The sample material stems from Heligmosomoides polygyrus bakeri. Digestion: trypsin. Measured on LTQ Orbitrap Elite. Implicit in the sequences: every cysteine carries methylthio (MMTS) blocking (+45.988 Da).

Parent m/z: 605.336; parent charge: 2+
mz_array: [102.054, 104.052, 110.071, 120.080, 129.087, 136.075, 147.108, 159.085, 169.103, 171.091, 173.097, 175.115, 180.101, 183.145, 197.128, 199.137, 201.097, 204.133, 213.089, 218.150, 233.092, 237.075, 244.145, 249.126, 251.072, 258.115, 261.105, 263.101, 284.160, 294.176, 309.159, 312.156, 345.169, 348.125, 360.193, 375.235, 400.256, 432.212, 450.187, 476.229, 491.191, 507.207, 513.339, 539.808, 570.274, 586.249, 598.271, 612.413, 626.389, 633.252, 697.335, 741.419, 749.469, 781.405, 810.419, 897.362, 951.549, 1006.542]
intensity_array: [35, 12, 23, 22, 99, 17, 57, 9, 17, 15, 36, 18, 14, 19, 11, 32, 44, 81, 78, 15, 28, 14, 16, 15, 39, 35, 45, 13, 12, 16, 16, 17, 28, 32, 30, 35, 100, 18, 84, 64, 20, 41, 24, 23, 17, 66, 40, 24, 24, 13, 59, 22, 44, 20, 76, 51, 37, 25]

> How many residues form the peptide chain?
Residue count: 11.

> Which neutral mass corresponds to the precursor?
The m/z less the proton mass (1.00728), all multiplied by 2, is 1208.657 Da.

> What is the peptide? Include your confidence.
#1 MESLHVIPVGK, 0.99

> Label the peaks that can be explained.
mz,ion
204.133,y2 +GK
400.256,y4 +PV
513.339,y5 +I
612.413,y6 +V
749.469,y7 +H
375.235,y7^2
539.808,y10^2 +ESL
348.125,b3 +MES
598.271,b5 +LH
697.335,b6 +V
810.419,b7 +I
1006.542,b9 +PV
233.092,a2
570.274,a5
102.054,imm E
104.052,imm M
110.071,imm H

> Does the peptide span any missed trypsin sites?
It has none.